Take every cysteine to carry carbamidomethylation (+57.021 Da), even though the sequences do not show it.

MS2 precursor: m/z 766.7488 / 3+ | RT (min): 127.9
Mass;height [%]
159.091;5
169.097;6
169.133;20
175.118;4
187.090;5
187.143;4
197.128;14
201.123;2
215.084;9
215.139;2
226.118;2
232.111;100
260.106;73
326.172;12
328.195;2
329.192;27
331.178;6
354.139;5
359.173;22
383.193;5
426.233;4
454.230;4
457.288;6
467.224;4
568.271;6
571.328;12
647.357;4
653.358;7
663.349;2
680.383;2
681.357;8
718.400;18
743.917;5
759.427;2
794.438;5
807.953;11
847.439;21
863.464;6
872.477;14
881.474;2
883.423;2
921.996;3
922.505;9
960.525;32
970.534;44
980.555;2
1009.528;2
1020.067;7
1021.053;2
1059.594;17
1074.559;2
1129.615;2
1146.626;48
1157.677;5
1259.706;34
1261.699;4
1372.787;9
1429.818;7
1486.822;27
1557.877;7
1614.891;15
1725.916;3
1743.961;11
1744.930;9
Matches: {"CVVPVEGAGGLLSVLEFNKPGR": "99%"}
Modifications: only the fixed ones | Elemental formula: C102H168N28O30S | Error: +1.9 ppm | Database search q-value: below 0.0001 | From protein: Coronin (MEDL_4686, A0A8S3Q202) | Residues: 481-502 | Measured neutral mass: 2297.225 Da | Order not shown by the fragments: C1-V2, P20-G21
Annotated peaks:
169.133  internal-VP-28
175.118  y1
197.128  internal-VP
201.123  internal-LS
232.111  a2
260.106  b2
326.172  internal-PVE
329.192  y3
331.178  a3
359.173  b3
383.193  internal-PVEG
454.230  internal-PVEGA
457.288  y4
571.328  y5
647.357  y19^3+
680.383  y20^3+
718.400  y6
743.917  y14^2+
807.953  y16^2+
847.439  y7
863.464  y17-18^2+
872.477  y17^2+
921.996  y18^2+
960.525  y8
970.534  y19^2+
1020.067  y20^2+
1059.594  y9
1129.615  y10-17
1146.626  y10
1259.706  y11
1372.787  y12
1429.818  y13
1486.822  y14
1557.877  y15
1614.891  y16
1725.916  y17-18

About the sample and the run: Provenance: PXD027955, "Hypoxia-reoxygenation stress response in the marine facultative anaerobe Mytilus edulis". Species: Mytilus edulis. The sample: material: digestive gland mitochondria; extract: phosphoprotein enrichment; treatment: normoxic control. Proteins were cut into peptides with trypsin. MS instrument: Q Exactive.